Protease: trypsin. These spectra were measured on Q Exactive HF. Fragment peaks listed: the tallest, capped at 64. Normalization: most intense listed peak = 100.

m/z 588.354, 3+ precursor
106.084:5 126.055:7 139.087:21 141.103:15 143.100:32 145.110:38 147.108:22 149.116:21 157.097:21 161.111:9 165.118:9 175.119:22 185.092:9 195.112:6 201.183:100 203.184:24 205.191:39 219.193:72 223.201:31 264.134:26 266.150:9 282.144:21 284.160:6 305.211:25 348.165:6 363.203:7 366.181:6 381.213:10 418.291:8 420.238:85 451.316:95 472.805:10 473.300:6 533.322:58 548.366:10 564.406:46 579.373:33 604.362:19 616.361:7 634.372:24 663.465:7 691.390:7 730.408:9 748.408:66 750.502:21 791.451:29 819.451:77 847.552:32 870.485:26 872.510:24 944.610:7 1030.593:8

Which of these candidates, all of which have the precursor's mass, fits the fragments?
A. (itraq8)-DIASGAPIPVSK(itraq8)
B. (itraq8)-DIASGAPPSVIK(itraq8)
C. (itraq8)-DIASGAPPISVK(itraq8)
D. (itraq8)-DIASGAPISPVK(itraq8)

The answer is B.

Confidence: 0.99
Assignments:
- 157.097: PS-CO internal
- 185.092: PS internal
- 195.112: PP internal
- 264.134: PPS-H2O internal
- 266.150: APP internal
- 282.144: PPS internal
- 284.160: PSV internal
- 305.211: cleaved tag
- 381.213: PPSV internal
- 420.238: b(1)
- 451.316: y(1)
- 472.805: y(6)++
- 533.322: b(2)
- 564.406: y(2)
- 604.362: b(3)
- 663.465: y(3)
- 691.390: b(4)
- 730.408: b(5)-H2O
- 748.408: b(5)
- 750.502: y(4)
- 791.451: a(6)
- 819.451: b(6)
- 847.552: y(5)
- 944.610: y(6)